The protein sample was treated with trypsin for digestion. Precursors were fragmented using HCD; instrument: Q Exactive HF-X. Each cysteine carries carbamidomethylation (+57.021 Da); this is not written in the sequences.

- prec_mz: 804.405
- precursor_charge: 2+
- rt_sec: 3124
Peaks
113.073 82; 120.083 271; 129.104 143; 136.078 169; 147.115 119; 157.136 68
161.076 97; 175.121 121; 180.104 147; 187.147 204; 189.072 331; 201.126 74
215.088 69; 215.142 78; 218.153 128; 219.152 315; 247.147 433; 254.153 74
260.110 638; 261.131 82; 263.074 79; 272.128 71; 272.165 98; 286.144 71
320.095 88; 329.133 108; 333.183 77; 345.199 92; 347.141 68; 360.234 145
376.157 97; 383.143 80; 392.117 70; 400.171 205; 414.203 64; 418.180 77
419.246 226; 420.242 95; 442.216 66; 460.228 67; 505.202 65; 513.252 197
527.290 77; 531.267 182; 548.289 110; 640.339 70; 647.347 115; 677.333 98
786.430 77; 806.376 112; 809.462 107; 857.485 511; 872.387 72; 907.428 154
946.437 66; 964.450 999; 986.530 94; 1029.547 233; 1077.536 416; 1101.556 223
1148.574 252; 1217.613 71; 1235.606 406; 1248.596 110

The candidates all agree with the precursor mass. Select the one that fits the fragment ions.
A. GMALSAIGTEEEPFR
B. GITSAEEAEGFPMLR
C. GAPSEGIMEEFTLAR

Choose A, GMALSAIGTEEEPFR. In terms of matched b and y ions, the counts are 14 for A, 3 for B and 2 for C.

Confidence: very strong, 99%
Peak identities:
imm F	120.083
a2	161.076
y1	175.121
b2	189.072
internal-LS	201.126
internal-ALS-H2O	254.153
b3	260.110
internal-ALS	272.165
y3	419.246
b5-H2O	442.216
b5	460.228
b6-H2O	513.252
b6	531.267
y4	548.289
y5	677.333
y6	806.376
y7	907.428
y8-H2O	946.437
y8	964.450
y9	1077.536
y10	1148.574
y11	1235.606